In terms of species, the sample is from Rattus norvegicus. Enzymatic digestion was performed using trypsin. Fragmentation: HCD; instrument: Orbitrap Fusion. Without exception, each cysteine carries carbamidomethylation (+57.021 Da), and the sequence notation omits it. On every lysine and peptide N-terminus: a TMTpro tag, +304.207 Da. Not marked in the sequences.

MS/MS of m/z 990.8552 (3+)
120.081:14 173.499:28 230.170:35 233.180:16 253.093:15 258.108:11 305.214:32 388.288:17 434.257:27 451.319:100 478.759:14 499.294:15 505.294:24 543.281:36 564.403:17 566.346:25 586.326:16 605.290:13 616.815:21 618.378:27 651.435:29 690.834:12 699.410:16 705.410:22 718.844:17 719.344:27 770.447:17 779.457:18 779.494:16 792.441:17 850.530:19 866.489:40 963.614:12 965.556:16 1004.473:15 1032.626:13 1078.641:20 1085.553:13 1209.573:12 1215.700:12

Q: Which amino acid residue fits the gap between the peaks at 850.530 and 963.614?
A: Between the peaks lies a gap of 113.084, matching leucine or isoleucine (L/I), for which the residue mass is 113.084.

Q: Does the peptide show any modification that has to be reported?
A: No modifications to list.

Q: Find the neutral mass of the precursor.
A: 2969.544 Da [(m/z − 1.00728) × 3].

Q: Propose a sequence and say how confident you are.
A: EALSSCQEQLSAFHDLAQSLK
Chance of being right: 99%

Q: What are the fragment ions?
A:
y_1 +K 451.319
y_2 +L 564.403
y_3 +S 651.435
y_4 +Q 779.494
y_5 +A 850.530
y_6 +L 963.614
y_7 +D 1078.641
y_8 +H 1215.700
b_1 +E 434.257
b_2 +A 505.294
b_3 +L 618.378
b_4 +S 705.410
b_5 +S 792.441
b_8 +CQE 1209.573
b_15^2 1004.473
internal HD 253.093
internal QE 258.108
imm(F) 120.081
cleaved tag 305.214